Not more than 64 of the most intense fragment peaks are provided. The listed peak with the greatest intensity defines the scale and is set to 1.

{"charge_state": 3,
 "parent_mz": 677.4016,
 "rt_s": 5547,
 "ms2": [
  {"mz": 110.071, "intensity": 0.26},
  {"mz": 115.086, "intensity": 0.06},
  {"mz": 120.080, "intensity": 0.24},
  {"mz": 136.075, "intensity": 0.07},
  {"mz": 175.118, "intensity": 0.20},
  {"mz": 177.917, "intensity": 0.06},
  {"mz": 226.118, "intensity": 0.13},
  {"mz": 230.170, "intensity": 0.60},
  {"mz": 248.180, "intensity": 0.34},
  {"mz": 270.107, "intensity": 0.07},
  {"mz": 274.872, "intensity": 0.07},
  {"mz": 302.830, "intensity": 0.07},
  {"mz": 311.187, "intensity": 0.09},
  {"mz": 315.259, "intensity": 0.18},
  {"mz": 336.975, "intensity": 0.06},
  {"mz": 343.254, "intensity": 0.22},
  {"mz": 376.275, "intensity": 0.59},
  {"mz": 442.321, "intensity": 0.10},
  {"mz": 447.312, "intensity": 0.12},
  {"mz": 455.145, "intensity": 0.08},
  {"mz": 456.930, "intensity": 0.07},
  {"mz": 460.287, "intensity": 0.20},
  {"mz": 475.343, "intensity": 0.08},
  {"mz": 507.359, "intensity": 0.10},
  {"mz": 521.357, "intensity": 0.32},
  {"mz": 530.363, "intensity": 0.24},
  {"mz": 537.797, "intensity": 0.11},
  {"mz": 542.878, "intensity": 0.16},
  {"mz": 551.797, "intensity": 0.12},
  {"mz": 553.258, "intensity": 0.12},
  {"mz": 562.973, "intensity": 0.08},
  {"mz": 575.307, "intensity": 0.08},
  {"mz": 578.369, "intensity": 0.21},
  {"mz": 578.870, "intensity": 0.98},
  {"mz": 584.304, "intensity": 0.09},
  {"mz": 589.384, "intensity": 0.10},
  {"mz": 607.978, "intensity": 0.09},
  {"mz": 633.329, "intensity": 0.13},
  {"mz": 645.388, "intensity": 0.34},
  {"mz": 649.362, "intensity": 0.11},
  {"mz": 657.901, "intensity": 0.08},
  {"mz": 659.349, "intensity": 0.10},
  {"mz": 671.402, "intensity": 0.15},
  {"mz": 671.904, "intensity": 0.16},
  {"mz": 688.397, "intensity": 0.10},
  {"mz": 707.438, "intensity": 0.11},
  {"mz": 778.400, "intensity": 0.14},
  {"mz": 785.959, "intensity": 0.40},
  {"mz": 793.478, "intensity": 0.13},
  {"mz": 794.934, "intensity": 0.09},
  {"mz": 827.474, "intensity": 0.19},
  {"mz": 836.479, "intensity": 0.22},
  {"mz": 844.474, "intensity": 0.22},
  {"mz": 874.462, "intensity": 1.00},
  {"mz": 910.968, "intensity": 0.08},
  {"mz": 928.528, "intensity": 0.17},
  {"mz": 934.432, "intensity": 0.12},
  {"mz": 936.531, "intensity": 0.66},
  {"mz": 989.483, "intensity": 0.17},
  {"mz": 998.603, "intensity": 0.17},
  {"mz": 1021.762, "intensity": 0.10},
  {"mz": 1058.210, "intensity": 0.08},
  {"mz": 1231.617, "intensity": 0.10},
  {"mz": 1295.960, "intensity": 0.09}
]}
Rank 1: [+229.1629]-IVK[+229.1629]LEN[+0.9840]GEVETIAR
Reliability: near certain, 99%
Other possibilities: n/a
Molecular formula: C84[13C]8H158N20[15N]2O28; Calculated mass: 2029.1825 Da; Mass error: +0.2 ppm; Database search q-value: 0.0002; Protein: Adipocyte plasma membrane-associated protein (APMAP, A0ABI7VY13); Protein positions: 192-205; Organism: Felis catus; Stretches of unproven order: L4-E5, G7-E8, V9-E10, I12-A13
Labelled peaks:
175.118 y1
230.170 tag ion
315.259 a1
343.254 b1
442.321 b2
460.287 y4
521.357 b5(2+)
578.870 b6(2+)
671.402 p-H2O(3+)
671.904 b8(2+)
688.397 y6
785.959 b10(2+)
794.934 y12(2+)
827.474 b11-H2O(2+)
836.479 b11(2+)
844.474 y13(2+)
874.462 y8
989.483 y9
1231.617 y11

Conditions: Species: Felis catus. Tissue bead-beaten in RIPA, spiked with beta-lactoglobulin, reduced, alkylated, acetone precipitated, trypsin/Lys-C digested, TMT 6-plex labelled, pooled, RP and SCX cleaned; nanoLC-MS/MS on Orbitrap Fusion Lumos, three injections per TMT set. Conditions of this sample: material: kidney medulla. Peptides were generated by digestion with trypsin. MS instrument: Orbitrap Fusion Lumos.